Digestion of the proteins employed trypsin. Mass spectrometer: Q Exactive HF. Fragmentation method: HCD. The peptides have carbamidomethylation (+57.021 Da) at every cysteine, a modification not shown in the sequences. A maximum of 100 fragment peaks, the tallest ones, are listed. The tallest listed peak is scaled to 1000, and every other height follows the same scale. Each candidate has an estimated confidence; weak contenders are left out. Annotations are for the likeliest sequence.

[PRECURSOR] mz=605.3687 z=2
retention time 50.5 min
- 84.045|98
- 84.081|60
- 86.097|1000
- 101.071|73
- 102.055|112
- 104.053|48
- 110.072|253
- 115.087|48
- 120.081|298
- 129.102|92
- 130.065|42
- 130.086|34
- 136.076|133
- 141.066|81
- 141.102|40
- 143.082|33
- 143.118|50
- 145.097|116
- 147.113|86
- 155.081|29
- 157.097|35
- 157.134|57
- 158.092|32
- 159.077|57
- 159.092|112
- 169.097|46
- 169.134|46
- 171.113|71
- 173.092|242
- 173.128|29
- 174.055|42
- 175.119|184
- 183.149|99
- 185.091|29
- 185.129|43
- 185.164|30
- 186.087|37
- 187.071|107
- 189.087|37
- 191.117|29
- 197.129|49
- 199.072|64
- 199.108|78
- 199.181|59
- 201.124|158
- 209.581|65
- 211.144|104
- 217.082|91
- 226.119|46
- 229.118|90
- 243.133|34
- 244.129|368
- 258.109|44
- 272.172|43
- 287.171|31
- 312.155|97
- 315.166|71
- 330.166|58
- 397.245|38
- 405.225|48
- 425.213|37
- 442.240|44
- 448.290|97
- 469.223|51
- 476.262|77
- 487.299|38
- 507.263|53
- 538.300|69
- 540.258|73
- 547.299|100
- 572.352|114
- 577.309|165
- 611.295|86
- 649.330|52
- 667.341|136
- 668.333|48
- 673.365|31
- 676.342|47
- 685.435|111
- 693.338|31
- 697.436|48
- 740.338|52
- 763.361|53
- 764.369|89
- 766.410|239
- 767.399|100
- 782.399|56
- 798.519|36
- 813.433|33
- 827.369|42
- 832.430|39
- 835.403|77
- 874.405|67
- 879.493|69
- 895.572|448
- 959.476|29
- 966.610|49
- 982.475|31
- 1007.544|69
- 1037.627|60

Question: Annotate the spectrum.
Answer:
175.119,y1 +R
572.352,y5
685.435,y6 +L
798.519,y7 +L
895.572,y8 +P
448.290,y8++
966.610,y9 +A
173.092,b2 +TA
244.129,b3 +A
315.166,b4 +A
158.092,y1-NH3
155.081,b2-H2O
226.119,b3-H2O
145.097,a2
287.171,a4
86.097,Imm-L/I

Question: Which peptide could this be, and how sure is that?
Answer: TAAAPLLGLNLR (prob. 0.99)

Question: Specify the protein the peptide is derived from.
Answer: Response regulator containing sigma54 activator and Fis-type DNA-binding domains (H16_A3237, Q0K6Q9), residues 515 to 526 (not unique: other genes encoding it, 1).

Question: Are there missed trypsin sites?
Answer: No site was missed.

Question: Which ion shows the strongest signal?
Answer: m/z 86.097: Imm-L/I, the immonium ion of leucine or isoleucine.